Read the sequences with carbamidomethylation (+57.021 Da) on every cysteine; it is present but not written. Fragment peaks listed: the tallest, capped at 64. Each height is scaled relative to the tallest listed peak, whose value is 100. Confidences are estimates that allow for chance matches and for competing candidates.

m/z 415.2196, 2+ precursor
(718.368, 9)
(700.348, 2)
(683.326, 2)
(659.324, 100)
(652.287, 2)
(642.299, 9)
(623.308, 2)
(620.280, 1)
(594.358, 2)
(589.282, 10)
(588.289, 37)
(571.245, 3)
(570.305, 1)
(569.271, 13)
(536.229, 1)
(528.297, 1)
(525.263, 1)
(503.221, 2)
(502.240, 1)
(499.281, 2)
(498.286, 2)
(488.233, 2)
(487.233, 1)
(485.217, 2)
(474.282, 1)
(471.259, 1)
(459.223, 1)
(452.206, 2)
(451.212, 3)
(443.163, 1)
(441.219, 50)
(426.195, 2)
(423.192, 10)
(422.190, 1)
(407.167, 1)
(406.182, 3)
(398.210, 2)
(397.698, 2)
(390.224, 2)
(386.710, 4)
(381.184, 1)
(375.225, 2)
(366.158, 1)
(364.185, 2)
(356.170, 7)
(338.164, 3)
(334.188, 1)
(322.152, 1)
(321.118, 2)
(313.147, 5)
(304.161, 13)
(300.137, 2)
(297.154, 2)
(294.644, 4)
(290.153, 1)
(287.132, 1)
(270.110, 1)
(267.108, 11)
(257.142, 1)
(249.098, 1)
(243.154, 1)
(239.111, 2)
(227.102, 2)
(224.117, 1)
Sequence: GLAFHER (almost certain)
Modified residues: none; Precursor mass error: +0.5 ppm; Explained intensity: 66%; Backbone bonds with an ion: 5 of 6; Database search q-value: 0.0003; Neutral mass: 828.425 Da; Residues whose order the peaks leave open: E6-R7
Fragment assignments: 659.324 y5+, 441.219 y3+, 588.289 y4+, 304.161 y2+, 267.108 internal HE, 642.299 y5-NH3+, 356.170 internal AFH, 294.644 y4++, 386.710 y6++, 485.217 internal AFHE, 239.111 internal HE-CO, 287.132 y2-NH3+, 249.098 internal HE-H2O

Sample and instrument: The sample comes from Caulobacter vibrioides NA1000. Conditions of this sample: strain: NA1000; medium: PYE. Digested with trypsin. Mass spectrometer: timsTOF Pro.